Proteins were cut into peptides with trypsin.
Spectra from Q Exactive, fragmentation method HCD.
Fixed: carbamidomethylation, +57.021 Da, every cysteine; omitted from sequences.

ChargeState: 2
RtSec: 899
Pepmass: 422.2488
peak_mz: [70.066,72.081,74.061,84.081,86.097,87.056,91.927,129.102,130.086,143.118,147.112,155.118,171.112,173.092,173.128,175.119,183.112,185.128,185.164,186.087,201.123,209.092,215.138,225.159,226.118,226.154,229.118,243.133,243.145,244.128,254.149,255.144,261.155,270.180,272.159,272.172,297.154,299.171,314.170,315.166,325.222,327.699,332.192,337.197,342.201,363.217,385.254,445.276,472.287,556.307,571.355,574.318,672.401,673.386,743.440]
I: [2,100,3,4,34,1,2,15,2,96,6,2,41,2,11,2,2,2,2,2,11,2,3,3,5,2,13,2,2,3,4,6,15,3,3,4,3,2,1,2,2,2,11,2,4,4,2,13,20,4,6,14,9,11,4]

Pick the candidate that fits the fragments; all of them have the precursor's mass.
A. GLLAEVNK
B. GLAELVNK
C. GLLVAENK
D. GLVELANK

The answer is D, GLVELANK.

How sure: almost certain, 99%
Fragment annotation: 147.112 [y(1)]; 261.155 [y(2)]; 332.192 [y(3)]; 445.276 [y(4)]; 574.318 [y(5)]; 673.386 [y(6)]; 337.197 [y(6)^2+]; 171.112 [b(2)]; 270.180 [b(3)]; 129.102 [y(1)-H2O]; 130.086 [y(1)-NH3]; 243.145 [y(2)-H2O]; 244.128 [y(2)-NH3]; 315.166 [y(3)-NH3]; 556.307 [y(5)-H2O]; 143.118 [a(2)]; 185.128 [internal LA]; 186.087 [internal AN]; 201.123 [internal VE-CO]; 215.138 [internal EL-CO]; 229.118 [internal VE]; 243.133 [internal EL]; 299.171 [internal LAN]; 314.170 [internal ELA]; 342.201 [internal LVE]; 72.081 [imm. V]; 84.081 [imm. K-NH3]; 86.097 [imm. L/I]; 87.056 [imm. N]
Likely co-fragmented peptide: VATVSLPR, charge 2, m/z 421.76; its peaks: 175.119 [y(1)]; 272.159 [b(3)]; 272.172 [y(2)]; 385.254 [y(3)]; 472.287 [y(4)]; 571.355 [y(5)]; 672.401 [y(6)]; 743.440 [y(7)]